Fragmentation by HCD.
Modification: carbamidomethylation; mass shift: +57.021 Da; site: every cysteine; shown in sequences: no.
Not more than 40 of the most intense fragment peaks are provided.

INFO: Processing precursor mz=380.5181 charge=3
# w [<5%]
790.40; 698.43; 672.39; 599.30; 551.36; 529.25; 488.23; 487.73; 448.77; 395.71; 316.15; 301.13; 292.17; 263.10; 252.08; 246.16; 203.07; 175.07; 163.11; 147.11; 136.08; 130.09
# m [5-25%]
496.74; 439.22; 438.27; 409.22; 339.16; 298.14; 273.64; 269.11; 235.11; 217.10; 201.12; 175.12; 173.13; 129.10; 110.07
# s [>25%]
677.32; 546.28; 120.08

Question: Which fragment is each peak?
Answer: y(1) +R 175.12, y(2) +A 246.16, y(3) +Y 409.22, y(4) +H 546.28, y(4)++ 273.64, y(5) +M 677.32, y(5)++ 339.16, y(6) +I 790.40, y(6)++ 395.71, y(7)++ +S 439.22, y(8)++ +D 496.74, b(2) +FD 263.10, y(4)-NH3 529.25, y(8)-H2O++ 487.73, a(2) 235.11, int(SI-CO) 173.13, int(DS-CO) 175.07, int(SI) 201.12, int(DS) 203.07, int(MH) 269.11, int(DSI-H2O) 298.14, int(HY) 301.13, int(DSI) 316.15, imm. H 110.07, imm. F 120.08, imm. Y 136.08

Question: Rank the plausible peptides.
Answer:
1) FDSIMHYAR	99%

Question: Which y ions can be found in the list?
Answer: y1, y2, y3, y4, y5, y6, y7 and y8.

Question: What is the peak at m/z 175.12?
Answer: At m/z 175.12: y(1), corresponding to the last residue (R), charge 1+.

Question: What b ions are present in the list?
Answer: b2.